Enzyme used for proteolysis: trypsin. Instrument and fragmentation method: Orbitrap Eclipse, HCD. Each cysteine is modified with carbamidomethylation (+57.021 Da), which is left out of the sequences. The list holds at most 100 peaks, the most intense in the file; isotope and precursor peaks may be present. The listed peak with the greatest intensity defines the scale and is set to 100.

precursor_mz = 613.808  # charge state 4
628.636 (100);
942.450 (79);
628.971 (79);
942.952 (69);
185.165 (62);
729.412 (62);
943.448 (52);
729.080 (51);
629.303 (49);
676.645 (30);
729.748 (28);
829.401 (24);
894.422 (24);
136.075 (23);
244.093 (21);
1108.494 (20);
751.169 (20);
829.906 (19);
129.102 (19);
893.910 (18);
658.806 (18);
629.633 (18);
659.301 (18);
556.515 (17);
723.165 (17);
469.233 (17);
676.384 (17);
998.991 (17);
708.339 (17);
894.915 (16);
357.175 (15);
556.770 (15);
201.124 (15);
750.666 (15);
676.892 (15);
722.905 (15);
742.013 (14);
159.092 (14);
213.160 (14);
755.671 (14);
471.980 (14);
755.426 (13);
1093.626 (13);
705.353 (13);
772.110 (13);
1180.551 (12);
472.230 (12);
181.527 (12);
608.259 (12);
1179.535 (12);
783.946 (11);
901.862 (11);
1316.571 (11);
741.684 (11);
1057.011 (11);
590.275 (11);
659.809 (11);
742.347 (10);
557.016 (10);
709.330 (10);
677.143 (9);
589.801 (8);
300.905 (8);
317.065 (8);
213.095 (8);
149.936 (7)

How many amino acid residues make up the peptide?
Peptide length = 20 residues.

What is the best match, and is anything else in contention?
LVQDLPEELVHAGWEKCWSR
Estimated confidence: 99%

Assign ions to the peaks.
y15^3 at 628.64, y15^2 at 942.45, y15^3 isotope at 628.97, y15^2 isotope at 942.95, a2 at 185.17, y15^2 2nd isotope at 943.45, y15^3 2nd isotope at 629.30, y13^2 at 829.40, int(QD) at 244.09, y8 at 1108.49, y13^2 isotope at 829.91, y14^2 at 893.91, y10^2 at 658.81, y15^3 3rd isotope at 629.63, int(LPEE) at 469.23, y16^2 at 998.99, y11^2 at 708.34, int(QDL) at 357.18, W immonium at 159.09, b2 at 213.16, int(PEELVH) at 705.35, y4 at 608.26, y9 at 1179.54, y9^2 at 590.28

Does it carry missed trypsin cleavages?
1 in total, after K16.